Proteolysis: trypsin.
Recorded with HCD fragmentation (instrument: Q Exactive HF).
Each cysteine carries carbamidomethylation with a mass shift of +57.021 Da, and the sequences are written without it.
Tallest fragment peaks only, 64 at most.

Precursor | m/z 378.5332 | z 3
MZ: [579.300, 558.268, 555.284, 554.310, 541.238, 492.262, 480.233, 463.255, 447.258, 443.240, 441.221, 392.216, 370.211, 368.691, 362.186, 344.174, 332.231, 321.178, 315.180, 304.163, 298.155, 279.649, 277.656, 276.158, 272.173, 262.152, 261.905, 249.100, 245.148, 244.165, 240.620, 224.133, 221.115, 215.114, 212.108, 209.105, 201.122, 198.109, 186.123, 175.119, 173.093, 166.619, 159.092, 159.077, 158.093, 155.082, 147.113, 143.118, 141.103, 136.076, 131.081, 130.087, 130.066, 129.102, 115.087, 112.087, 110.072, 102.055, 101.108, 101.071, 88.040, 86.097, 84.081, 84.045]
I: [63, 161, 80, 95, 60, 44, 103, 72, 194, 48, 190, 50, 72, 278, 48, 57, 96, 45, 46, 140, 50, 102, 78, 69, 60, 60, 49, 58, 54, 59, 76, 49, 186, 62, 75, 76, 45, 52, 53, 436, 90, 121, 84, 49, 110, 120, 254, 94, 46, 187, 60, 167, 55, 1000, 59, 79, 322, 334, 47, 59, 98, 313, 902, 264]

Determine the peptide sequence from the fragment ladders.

Taking the precursor at m/z 378.5332 with its charge of 3+, we get a neutral mass of 1132.578 Da.

y series from the C-terminal end, starting value H2O + H+ (19.018):
y1 147.113: +128.095 = K
y3 321.178: +174.065 = maybe S + S
y4 392.216: +71.038 = A
y5 555.284: +163.068 = Y
Final y -> MH+: 578.30 = a gap of unknown composition

From the N-terminus, the b series, with one proton (1.007) as its origin:
b? 480.233: +479.226 = a gap of unknown composition
b? 579.300: +99.067 = V

Putting the steps together: [479.226]VYA[174.065]K. This is not a full sequence.

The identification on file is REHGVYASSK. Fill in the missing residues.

REHG accounts for the 479.226 gap (calc. 479.224).
SS accounts for the 174.065 gap (calc. 174.064).
Peptide mass: 1132.563 Da (calculated).

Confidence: 90%
Assignments:
147.113 → y1
321.178 → y3
392.216 → y4
555.284 → y5
212.108 → b3²⁺
480.233 → b4
240.620 → b4²⁺
579.300 → b5
129.102 → y1-H2O
130.087 → y1-NH3
84.045 → E-H2O immonium
84.081 → K-NH3 immonium
101.108 → K immonium
102.055 → E immonium
110.072 → H immonium
112.087 → R-NH3 immonium
136.076 → Y immonium